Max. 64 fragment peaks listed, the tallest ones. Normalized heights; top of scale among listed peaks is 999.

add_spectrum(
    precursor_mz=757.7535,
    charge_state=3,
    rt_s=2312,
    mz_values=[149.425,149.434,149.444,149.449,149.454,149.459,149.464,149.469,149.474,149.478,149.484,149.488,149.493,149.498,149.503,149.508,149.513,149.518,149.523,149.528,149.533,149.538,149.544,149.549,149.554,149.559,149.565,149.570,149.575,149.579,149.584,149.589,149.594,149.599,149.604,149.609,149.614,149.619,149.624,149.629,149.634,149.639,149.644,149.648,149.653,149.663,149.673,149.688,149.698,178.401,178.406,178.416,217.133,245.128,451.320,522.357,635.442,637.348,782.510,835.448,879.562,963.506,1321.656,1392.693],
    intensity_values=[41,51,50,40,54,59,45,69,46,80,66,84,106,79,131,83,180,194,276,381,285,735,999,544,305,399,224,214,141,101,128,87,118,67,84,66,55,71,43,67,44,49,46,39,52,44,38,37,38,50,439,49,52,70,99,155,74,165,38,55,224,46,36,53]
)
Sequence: [+304.2071]-STGSPTQETQAPFIAK[+304.2071]
ID confidence: 90%
Modifications: a TMTpro tag on the N-terminus and a TMTpro tag on K16
Molecular formula: C88[13C]14H165N21[15N]4O32
Theoretical neutral mass: 2270.2404 Da
Bond coverage: 9 of 15
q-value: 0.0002
Taxon: Homo sapiens
Neutral mass: 2270.239 Da
Assigned peaks: y1 451.320; y2 522.357; y3 635.442; y4 782.510; y5 879.562; b4 637.348; b6 835.448; b7 963.506; b10 1321.656; b11 1392.693

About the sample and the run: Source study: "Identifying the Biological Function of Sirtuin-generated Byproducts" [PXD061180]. Material from Homo sapiens was analysed. Experimental condition: strain: HCT116; material: cell lysate; extract: soluble fraction after 48-58 °C heat gradient; multiplexed treatments: water control, O-acetyl-ADP-ribose, ADP-ribose, nicotinamide, NAD, AMP (1 mM each). Peptides were produced with trypsin as the protease. The measurements used Orbitrap Fusion Lumos as the mass spectrometer and HCD for fragmentation.